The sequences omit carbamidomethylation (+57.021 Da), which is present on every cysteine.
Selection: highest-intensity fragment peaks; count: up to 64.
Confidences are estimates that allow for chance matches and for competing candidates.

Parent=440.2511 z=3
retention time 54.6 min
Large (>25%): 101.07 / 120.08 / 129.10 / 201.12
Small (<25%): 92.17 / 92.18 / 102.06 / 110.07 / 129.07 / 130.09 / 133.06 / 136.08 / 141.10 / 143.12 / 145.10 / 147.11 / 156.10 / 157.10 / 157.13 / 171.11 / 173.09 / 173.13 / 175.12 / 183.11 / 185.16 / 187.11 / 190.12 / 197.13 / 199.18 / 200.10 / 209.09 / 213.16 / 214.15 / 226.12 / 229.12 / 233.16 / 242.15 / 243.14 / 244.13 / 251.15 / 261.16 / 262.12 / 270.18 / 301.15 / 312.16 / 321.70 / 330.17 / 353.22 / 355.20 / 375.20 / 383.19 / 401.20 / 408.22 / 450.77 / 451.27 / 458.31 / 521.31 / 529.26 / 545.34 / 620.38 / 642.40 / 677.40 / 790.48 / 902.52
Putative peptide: DITAQLGVLFNK [very high]
PTMs: none
Theoretical neutral mass: 1317.7293 Da
Backbone bonds with an ion: 10 of 11
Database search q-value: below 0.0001
Source protein: Ferrichrome-binding periplasmic protein (VSAL_II0151, B6EQD3)
Order not shown by the fragments: D1-I2
Fragment assignments: 147.11 (y(1)), 261.16 (y(2)), 408.22 (y(3)), 521.31 (y(4)), 620.38 (y(5)), 677.40 (y(6)), 790.48 (y(7)), 229.12 (b(2)), 330.17 (b(3)), 401.20 (b(4)), 529.26 (b(5)), 129.10 (y(1)-H2O), 130.09 (y(1)-NH3), 243.14 (y(2)-H2O), 244.13 (y(2)-NH3), 312.16 (b(3)-H2O), 383.19 (b(4)-H2O), 201.12 (a(2)), 143.12 (int(LG-CO)), 145.10 (int(TA-CO)), 157.10 (int(GV)), 171.11 (int(LG)), 173.09 (int(TA)), 185.16 (int(VL-CO)), 200.10 (int(AQ)), 213.16 (int(VL)), 214.15 (int(QL-CO)), 242.15 (int(QL)), 262.12 (int(FN)), 270.18 (int(LGV)), 301.15 (int(TAQ)), 375.20 (int(LFN)), 101.07 (immonium Q), 120.08 (immonium F)

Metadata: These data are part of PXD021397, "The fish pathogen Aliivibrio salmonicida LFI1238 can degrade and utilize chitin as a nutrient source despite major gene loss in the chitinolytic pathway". Species sampled: Aliivibrio salmonicida LFI1238. Cleaved with trypsin. The measurements used Q Exactive as the mass spectrometer and HCD for fragmentation.